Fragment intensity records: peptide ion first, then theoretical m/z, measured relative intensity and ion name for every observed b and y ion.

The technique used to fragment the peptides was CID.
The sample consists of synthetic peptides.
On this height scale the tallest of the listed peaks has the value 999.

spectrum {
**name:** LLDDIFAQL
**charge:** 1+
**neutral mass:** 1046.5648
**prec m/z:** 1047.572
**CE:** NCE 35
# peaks
934.488(16) (y8)
916.477(999) (b8)
821.404(22) (y7)
788.419(478) (b7)
717.382(263) (b6)
706.377(12) (y6)
591.350(23) (y5)
570.313(117) (b5)
478.266(95) (y4)
457.229(77) (b4)
342.202(17) (b3)
331.198(14) (y3)
}

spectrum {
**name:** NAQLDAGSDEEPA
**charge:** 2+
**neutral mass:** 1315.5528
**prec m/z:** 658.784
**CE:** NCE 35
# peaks
1131.480(291) (y11)
1130.460(999) (b11)
1003.421(70) (y10)
1001.417(71) (b10)
890.337(131) (y9)
872.374(101) (b9)
775.310(169) (y8)
757.348(100) (b8)
704.273(124) (y7)
670.315(5) (b7)
647.252(54) (y6)
613.294(316) (b6)
560.220(38) (y5)
542.257(209) (b5)
445.193(15) (y4)
427.230(120) (b4)
316.150(30) (y3)
314.146(77) (b3)
187.108(121) (y2)
186.087(2) (b2)
}

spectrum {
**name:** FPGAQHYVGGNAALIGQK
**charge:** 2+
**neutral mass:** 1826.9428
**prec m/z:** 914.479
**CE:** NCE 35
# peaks
1681.844(60) (b17)
1583.829(71) (y16)
1553.786(147) (b16)
1526.807(30) (y15)
1496.765(519) (b15)
1455.770(65) (y14)
1383.680(381) (b14)
1327.712(498) (y13)
1270.596(263) (b13)
1199.559(134) (b12)
1190.653(695) (y12)
1128.522(97) (b11)
1027.589(999) (y11)
1014.479(51) (b10)
957.458(98) (b9)
928.521(890) (y10)
900.436(258) (b8)
871.500(360) (y9)
841.426(592) (b17^2)
840.944(592) (y17^2)
814.478(88) (y8)
801.368(450) (b7)
792.418(978) (y16^2)
777.397(35) (b16^2)
763.907(350) (y15^2)
748.886(59) (b15^2)
728.389(37) (y14^2)
700.435(101) (y7)
692.344(157) (b14^2)
664.359(198) (y13^2)
638.305(250) (b6)
635.802(193) (b13^2)
629.398(138) (y6)
600.283(91) (b12^2)
595.830(3) (y12^2)
564.765(33) (b11^2)
558.361(192) (y5)
514.298(12) (y11^2)
501.246(104) (b5)
445.277(247) (y4)
373.187(21) (b4)
332.193(249) (y3)
302.150(14) (b3)
275.171(12) (y2)
}